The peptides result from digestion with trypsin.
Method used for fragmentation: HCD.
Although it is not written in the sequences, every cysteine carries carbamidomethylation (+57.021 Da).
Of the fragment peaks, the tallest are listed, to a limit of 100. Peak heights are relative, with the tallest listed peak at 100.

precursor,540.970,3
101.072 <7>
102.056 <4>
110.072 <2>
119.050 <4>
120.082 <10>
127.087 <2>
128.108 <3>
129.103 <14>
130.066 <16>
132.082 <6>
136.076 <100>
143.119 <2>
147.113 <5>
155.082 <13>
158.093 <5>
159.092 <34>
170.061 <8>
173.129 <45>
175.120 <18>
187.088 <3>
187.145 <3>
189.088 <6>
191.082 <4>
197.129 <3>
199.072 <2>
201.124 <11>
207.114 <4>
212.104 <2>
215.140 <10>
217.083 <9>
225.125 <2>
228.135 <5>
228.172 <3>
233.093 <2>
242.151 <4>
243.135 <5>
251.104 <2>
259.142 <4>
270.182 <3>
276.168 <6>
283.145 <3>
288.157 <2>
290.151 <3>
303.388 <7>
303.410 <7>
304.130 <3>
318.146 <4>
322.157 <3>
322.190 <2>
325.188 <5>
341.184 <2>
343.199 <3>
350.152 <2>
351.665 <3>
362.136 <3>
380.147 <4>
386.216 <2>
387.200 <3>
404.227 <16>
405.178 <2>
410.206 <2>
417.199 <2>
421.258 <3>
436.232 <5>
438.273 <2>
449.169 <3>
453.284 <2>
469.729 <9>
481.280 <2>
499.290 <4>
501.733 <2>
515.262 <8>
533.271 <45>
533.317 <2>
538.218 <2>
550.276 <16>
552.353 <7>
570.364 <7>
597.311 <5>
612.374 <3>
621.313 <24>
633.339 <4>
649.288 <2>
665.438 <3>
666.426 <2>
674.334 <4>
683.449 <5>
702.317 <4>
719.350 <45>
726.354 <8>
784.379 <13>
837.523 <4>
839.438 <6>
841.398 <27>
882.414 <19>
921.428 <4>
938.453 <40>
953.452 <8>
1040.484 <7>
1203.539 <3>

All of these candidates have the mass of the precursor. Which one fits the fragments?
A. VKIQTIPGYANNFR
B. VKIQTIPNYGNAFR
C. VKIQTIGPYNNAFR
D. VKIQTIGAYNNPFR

Pick A, VKIQTIPGYANNFR. A count of matched b and y ions gives 13 for A, 8 for B, 10 for C and 7 for D.

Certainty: 99%
Explained peaks: 136.076 = immonium Y; 938.453 = y8; 841.398 = y7; 621.313 = y5; 175.120 = y1; 550.276 = y4; 784.379 = y6; 120.082 = immonium F; 469.729 = y8++; 552.353 = b5-H2O; 101.072 = immonium Q; 570.364 = b5; 158.093 = y1-NH3; 683.449 = b6; 325.188 = internal-IQT-H2O; 436.232 = y3; 837.523 = b8; 921.428 = y8-NH3; 318.146 = internal-PGY; 665.438 = b6-H2O; 343.199 = internal-IQT; 228.172 = b2; 322.190 = y2; 666.426 = b6-NH3